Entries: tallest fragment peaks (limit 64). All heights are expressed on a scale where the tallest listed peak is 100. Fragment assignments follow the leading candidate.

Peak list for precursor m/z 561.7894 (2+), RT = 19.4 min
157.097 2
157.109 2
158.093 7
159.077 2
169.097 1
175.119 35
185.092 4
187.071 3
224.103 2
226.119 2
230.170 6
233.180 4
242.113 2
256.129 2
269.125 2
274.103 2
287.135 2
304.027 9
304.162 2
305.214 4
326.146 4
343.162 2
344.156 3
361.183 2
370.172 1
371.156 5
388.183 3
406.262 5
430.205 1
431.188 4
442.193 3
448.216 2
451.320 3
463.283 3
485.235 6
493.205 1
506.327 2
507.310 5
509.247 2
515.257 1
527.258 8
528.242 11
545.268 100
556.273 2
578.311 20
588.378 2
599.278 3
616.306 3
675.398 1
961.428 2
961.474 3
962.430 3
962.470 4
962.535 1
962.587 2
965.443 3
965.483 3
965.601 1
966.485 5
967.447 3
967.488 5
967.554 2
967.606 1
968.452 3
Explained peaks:
545.268 y5
175.119 y1
578.311 b3
528.242 y5-17
527.258 y5-18
158.093 y1-17
371.156 internal PSGE
406.262 b1
305.214 intact tag
431.188 y4-17
185.092 internal PS
463.283 b2
344.156 y3-17
187.071 internal GE
361.183 y3
274.103 internal SGE
224.103 internal PSG-18
448.216 y4
304.162 y2
159.077 internal GE-28
157.109 y1-18
157.097 internal PS-28
242.113 internal PSG
287.135 y2-17
430.205 y4-18
Top candidate: (+304.21)-TGDPSGER
Estimated confidence: 99%
Other contenders: none found
Mods: a TMTpro tag on the N-terminus
Elemental formula: C39[13C]7H76N12[15N]2O18
Calculated monoisotopic mass: 1121.5638 Da
Error: +0.4 ppm
Bonds covered: 7 of 7

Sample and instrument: Species sampled: Rattus norvegicus. The sample: strain: Wistar (RjHan:WI), male; material: liver; fraction: 2. Protease used: trypsin. How were the spectra acquired? On Q Exactive HF, using HCD.